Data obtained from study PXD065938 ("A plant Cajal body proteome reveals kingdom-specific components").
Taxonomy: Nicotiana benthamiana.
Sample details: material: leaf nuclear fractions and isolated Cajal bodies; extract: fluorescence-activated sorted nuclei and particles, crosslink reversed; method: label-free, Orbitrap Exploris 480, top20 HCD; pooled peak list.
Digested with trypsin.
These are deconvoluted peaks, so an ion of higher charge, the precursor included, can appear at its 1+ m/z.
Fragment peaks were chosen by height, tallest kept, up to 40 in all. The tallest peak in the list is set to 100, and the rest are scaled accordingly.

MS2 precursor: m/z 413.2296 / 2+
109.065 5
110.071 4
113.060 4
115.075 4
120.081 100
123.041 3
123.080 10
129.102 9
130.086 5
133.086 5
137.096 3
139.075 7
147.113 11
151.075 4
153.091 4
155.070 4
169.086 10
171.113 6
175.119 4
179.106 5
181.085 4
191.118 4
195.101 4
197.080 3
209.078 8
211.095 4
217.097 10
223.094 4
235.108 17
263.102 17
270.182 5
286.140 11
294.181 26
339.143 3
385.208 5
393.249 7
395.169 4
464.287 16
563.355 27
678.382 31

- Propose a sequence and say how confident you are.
  FDVAVFK (confidence 0.99)

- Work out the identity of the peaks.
  Imm-F (120.081), y6 (678.382), y5 (563.355), y2 (294.181), b2 (263.102), a2 (235.108), y4 (464.287), y1 (147.113), internal DVA (286.140), y1-H2O (129.102), y3 (393.249), internal VA (171.113), y1-NH3 (130.086), internal VAV (270.182), internal DVAV (385.208)

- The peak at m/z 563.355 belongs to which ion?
  Peak at m/z 563.355, assigned y5: the last 5 residues (VAVFK), charge 1+.